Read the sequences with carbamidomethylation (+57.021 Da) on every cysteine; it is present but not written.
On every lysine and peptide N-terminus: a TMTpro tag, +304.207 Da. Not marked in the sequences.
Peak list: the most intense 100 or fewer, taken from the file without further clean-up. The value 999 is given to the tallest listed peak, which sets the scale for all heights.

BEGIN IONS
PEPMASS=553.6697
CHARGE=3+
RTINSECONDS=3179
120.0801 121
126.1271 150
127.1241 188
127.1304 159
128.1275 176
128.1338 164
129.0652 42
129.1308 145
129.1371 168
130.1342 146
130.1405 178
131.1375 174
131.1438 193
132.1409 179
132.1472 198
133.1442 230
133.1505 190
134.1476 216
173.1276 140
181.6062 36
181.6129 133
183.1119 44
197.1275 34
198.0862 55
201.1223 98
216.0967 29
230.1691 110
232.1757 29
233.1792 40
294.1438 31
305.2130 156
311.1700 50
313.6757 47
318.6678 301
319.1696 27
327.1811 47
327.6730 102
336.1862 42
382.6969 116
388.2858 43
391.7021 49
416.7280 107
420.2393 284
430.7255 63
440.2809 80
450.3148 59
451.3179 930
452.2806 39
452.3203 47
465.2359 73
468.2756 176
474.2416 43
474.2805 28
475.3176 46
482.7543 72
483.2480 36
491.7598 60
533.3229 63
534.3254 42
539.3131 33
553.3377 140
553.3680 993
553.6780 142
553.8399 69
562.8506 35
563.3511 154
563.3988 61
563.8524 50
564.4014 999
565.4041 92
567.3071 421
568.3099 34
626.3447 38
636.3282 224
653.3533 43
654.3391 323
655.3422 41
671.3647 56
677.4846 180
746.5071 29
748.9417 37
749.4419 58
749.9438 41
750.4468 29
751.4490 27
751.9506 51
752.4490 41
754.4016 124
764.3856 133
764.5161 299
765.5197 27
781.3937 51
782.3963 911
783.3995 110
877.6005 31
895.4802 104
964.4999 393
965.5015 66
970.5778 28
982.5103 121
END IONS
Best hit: DFSQISILK - 99%
PTMs: only the fixed ones
Chemical formula: C64[13C]14H129N13[15N]4O21
Theoretical neutral mass: 1657.9900 Da
Share of listed intensity explained: 68%
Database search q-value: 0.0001
Source protein: Late secretory pathway protein AVL9 homolog (AVL9, Q8NBF6)
Position in protein: 146-154
Species: Homo sapiens
Precursor neutral mass: 1657.987 Da
Order not shown by the fragments: none
Annotation:
- 120.0801: imm F
- 126.1271: reporter ion
- 127.1241: reporter ion
- 127.1304: reporter ion
- 128.1275: reporter ion
- 128.1338: reporter ion
- 129.1308: reporter ion
- 129.1371: reporter ion
- 130.1342: reporter ion
- 130.1405: reporter ion
- 131.1375: reporter ion
- 131.1438: reporter ion
- 132.1409: reporter ion
- 132.1472: reporter ion
- 133.1442: reporter ion
- 133.1505: reporter ion
- 134.1476: reporter ion
- 173.1276: IS-CO internal
- 183.1119: IS-H2O internal
- 198.0862: SQ-H2O internal
- 201.1223: IS internal
- 216.0967: SQ internal
- 305.2130: whole tag
- 420.2393: b1
- 451.3179: y1
- 452.3203: y1 M+1
- 539.3131: a2
- 564.4014: y2
- 565.4041: y2 M+1
- 567.3071: b2
- 568.3099: b2 M+1
- 626.3447: a3
- 636.3282: b3-H2O
- 654.3391: b3
- 655.3422: b3 M+1
- 677.4846: y3
- 746.5071: y4-H2O
- 754.4016: a4
- 764.3856: b4-H2O
- 764.5161: y4
- 765.5197: y4 M+1
- 782.3963: b4
- 783.3995: b4 M+1
- 877.6005: y5
- 895.4802: b5
- 964.4999: b6-H2O
- 965.5015: b6-H2O M+1
- 982.5103: b6

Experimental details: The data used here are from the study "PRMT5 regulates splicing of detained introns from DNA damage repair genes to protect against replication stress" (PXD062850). The material is from Homo sapiens. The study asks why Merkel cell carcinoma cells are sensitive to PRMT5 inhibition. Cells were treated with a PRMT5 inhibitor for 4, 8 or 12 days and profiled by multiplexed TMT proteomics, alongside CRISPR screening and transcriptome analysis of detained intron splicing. The sample: material: Merkel cell carcinoma cells. Enzyme used for proteolysis: trypsin. Instrument: Orbitrap Eclipse, HCD.